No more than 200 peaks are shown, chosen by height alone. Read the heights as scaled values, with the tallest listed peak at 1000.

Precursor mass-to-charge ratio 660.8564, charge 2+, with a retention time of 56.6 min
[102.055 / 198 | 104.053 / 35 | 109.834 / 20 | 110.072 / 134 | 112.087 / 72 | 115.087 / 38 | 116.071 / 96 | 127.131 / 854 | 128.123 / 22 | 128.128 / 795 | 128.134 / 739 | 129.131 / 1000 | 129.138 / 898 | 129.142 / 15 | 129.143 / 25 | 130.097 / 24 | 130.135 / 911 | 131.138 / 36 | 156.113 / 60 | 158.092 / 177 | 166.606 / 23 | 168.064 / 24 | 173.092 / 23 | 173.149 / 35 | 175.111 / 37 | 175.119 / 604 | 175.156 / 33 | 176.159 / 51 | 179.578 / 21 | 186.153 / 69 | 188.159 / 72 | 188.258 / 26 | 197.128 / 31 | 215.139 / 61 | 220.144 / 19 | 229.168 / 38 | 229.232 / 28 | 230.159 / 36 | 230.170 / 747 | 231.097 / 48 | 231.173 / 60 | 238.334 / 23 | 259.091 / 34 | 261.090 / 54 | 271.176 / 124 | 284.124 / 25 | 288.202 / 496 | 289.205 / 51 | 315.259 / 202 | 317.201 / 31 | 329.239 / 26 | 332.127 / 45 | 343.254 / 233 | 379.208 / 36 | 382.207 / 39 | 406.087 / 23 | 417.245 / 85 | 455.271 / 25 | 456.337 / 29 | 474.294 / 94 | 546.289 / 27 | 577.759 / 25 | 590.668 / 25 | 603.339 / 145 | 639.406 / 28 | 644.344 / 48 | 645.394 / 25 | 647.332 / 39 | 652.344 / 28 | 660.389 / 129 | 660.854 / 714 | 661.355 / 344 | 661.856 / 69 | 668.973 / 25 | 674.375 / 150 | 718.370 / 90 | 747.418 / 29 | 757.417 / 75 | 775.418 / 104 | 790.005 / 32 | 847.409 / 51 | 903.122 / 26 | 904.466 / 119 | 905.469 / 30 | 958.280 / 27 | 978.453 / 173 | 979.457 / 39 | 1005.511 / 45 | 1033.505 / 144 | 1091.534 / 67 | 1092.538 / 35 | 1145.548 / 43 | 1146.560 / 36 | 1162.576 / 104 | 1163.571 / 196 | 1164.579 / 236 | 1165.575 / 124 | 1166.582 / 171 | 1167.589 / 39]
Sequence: (tmt)-LMEATEELR, probability 0.99
Molecular formula: C53[13C]4H98N13[15N]O19S | Theoretical neutral mass: 1319.6958 Da | Error: +1.9 ppm | Bond coverage: 8 of 8 | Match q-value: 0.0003 | Neutral mass: 1319.698 Da | Order not fixed by the main ion series: none
Marked peaks: 175.119 (y1 +R), 288.202 (y2 +L), 417.245 (y3 +E), 546.289 (y4 +E), 647.332 (y5 +T), 718.370 (y6 +A), 847.409 (y7 +E), 978.453 (y8 +M), 343.254 (b1 +(tmt)-L), 474.294 (b2 +M), 603.339 (b3 +E), 674.375 (b4 +A), 775.418 (b5 +T), 904.466 (b6 +E), 1033.505 (b7 +E), 158.092 (y1-17), 271.176 (y2-17), 757.417 (b5-18), 315.259 (a1), 1005.511 (a7), 652.344 (parent-17^2), 660.854 (parent^2), 173.092 (int AT), 231.097 (int TE), 259.091 (int EE), 261.090 (int ME), 332.127 (int MEA), 102.055 (immonium E), 104.053 (immonium M), 112.087 (immonium R-17), 230.170 (tag ion), 127.131 (tag reporter), 128.123 (tag reporter), 128.128 (tag reporter), 128.134 (tag reporter), 129.131 (tag reporter), 129.138 (tag reporter), 129.142 (tag reporter), 129.143 (tag reporter), 130.135 (tag reporter), 131.138 (tag reporter), 231.173 (tag ion isotope), 289.205 (y2 isotope), 661.355 (parent^2 isotope), 661.856 (parent^2 2nd isotope), 905.469 (b6 isotope), 979.457 (y8 isotope)

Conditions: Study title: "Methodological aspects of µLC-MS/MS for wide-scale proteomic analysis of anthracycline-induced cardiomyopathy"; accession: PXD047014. In terms of species, the sample is from Oryctolagus cuniculus. Sample conditions: strain: New Zealand White; material: left ventricular myocardium; tmt channels: daunorubicin-treated and saline control, 3 animals each. Cleaved with trypsin. Acquisition details: instrument Q Exactive, fragmentation HCD.